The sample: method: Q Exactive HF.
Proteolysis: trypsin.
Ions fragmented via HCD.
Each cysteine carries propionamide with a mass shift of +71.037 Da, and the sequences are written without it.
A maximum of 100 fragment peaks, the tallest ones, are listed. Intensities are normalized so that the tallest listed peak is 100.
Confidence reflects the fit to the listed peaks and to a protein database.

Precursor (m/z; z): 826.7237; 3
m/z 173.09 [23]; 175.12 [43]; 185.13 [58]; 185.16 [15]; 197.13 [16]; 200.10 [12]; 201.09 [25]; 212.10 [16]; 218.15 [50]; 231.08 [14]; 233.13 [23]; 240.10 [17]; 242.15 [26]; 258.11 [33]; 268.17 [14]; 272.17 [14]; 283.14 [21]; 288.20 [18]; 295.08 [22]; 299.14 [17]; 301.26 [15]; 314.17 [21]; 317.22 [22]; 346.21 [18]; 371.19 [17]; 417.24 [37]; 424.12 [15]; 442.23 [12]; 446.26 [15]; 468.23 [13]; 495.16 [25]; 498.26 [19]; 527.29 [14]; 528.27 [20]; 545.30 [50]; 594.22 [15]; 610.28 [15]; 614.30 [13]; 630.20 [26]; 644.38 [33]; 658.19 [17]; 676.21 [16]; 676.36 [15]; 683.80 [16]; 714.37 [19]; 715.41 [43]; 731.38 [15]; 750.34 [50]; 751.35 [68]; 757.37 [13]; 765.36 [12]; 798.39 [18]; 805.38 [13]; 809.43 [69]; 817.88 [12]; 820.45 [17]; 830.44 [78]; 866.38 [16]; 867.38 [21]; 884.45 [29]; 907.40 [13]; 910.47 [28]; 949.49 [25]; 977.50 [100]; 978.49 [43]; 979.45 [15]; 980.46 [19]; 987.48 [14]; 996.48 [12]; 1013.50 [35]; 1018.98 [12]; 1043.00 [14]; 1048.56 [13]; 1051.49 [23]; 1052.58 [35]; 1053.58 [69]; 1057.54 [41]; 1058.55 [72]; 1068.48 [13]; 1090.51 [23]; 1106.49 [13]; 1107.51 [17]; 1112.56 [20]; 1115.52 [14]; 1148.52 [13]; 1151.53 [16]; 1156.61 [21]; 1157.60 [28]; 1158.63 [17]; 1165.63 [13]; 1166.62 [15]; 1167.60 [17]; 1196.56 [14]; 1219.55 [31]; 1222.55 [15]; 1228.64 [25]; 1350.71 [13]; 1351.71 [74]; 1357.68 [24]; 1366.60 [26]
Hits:
1) LAEQAERYEEM[Oxidation]VEYM[Oxidation]KEVAK: high
Modified residues: oxidation on M11 and oxidation on M15 | Elemental formula: C106H168N26O38S2 | Monoisotopic mass: 2477.1454 Da | Precursor mass error: +1.5 ppm | Share of listed intensity explained: 20% | Protein: 14-3-3 domain-containing protein (PANT1444_LOCUS8585, A0A7S0HLR5) | Residues: 4-23 | Observed mass: 2477.149 Da | Residues the ladder does not order: L1-A2, A5-E9, Y14-K16, A19-K20
What each peak is:
218.15: y(2)
317.22: y(3)
446.26: y(4)
884.45: y(7)
1013.50: y(8)
1112.56: y(9)
1018.98: y(16) 2+
185.13: b(2)
314.17: b(3)
442.23: b(4)
1090.51: b(9)
1219.55: b(10)
610.28: b(10) 2+
1366.60: b(11)
683.80: b(11) 2+
820.45: y(7)-CH4SO
996.48: y(8)-NH3
498.26: y(8)-H2O 2+
750.34: y(12)-H2O 2+
805.38: parent-CH4SO 3+